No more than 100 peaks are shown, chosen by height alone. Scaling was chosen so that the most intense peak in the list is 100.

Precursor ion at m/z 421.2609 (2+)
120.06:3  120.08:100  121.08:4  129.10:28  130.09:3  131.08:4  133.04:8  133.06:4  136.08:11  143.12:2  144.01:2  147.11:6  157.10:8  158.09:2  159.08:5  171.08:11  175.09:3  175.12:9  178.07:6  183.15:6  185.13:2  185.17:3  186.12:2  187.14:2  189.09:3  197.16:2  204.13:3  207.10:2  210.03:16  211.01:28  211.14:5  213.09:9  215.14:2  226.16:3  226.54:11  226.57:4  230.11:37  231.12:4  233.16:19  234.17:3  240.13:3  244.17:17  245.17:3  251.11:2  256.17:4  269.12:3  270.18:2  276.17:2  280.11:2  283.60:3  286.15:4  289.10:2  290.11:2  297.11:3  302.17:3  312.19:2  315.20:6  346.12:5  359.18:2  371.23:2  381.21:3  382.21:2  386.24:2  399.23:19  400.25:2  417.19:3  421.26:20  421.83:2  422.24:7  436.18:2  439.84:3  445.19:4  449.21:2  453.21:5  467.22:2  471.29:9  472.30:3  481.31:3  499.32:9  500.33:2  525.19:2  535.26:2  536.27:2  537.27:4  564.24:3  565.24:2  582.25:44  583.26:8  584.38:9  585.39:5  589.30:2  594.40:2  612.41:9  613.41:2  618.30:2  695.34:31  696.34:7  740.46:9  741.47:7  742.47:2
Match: KGTVLLPN
Estimated confidence: more likely than not, 70%
Neutral mass: 840.507 Da
What each peak is:
y1	133.06
b2	186.12
y2-NH3	213.09
y2	230.11
y2 13C	231.12
b4	386.24
precursor²⁺	421.26
b5-H2O	481.31
b5	499.32
b5 13C	500.33
b6-H2O	594.40
b6	612.41
b6 13C	613.41

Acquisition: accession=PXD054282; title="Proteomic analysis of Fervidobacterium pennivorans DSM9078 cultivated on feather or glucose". Taxonomy: Fervidobacterium pennivorans DSM 9078. Recorded for this sample: strain: DSM 9078; genome: CP003260. The proteins had been digested by trypsin. The mass spectrometer used for acquisition was Orbitrap Exploris 480.